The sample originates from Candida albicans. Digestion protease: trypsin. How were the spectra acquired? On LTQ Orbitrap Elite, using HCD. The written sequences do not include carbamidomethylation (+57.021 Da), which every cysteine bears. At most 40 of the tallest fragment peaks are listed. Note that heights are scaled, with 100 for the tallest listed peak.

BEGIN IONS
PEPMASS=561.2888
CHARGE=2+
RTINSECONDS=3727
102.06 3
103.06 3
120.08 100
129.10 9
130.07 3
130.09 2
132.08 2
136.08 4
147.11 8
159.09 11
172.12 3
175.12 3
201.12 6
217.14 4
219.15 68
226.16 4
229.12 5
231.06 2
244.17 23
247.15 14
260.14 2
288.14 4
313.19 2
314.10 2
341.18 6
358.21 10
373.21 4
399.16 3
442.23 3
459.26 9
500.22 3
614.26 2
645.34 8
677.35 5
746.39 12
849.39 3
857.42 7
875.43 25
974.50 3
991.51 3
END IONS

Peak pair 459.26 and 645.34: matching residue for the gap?
It works out to 186.08, which fits tryptophan (W) (residue mass 186.08).

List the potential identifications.
FVETWTNPK
Certainty: secure
Other possibilities: none

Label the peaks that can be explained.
{"102.06": "immonium E", "120.08": "immonium F", "129.10": "y_1-H2O", "130.09": "y_1-NH3", "147.11": "y_1", "159.09": "immonium W", "201.12": "VE-CO internal", "219.15": "a_2", "226.16": "y_2-H2O", "229.12": "VE internal", "244.17": "y_2", "247.15": "b_2", "260.14": "TW-CO internal", "288.14": "TW internal", "341.18": "y_3-NH3", "358.21": "y_3", "442.23": "y_4-NH3", "459.26": "y_4", "645.34": "y_5", "746.39": "y_6", "857.42": "y_7-H2O", "875.43": "y_7", "974.50": "y_8"}

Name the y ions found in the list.
y1, y2, y3, y4, y5, y6, y7 and y8.

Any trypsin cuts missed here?
Count: 0.

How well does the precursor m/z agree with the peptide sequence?
The mass error is +6.9 ppm, as the calculated m/z is 561.2849.

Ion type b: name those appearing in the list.
b2.